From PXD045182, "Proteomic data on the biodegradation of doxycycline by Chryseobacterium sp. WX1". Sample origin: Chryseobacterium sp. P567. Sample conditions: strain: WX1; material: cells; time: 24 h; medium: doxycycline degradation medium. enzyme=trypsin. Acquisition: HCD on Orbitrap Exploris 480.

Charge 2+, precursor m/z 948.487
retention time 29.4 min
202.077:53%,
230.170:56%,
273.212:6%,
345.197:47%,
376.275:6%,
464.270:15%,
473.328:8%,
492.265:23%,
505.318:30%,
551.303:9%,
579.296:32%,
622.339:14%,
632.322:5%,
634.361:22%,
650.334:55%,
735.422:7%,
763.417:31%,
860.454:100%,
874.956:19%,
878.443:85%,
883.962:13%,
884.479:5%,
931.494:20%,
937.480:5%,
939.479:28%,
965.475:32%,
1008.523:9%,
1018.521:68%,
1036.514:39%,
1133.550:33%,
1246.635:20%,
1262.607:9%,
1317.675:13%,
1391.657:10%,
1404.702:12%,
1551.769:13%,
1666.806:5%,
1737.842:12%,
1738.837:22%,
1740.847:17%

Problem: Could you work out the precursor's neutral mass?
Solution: A neutral mass of 1894.959 Da follows from (m/z − 1.00728) × 2.

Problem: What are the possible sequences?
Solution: [TMT6plex]-DFSAIDSAPEEK[TMT6plex]E
Confidence in the match: 99%

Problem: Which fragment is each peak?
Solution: 230.170 (cleaved tag), 345.197 (b1), 464.270 (a2), 492.265 (b2), 505.318 (y2), 551.303 (a3), 579.296 (b3), 622.339 (a4), 632.322 (b4-H2O), 634.361 (y3), 650.334 (b4), 735.422 (a5), 763.417 (b5), 860.454 (y5), 874.956 (b12++), 878.443 (b6), 931.494 (y6), 937.480 (a7), 939.479 (parent-H2O++), 965.475 (b7), 1008.523 (a8), 1018.521 (y7), 1036.514 (b8), 1246.635 (y9), 1262.607 (b10), 1317.675 (y10), 1391.657 (b11), 1404.702 (y11), 1551.769 (y12)

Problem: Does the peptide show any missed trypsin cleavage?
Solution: No cut occurred after K12, so the count is 1.

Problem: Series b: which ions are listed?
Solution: b1, b2, b3, b4, b5, b6, b7, b8, b10, b11 and b12.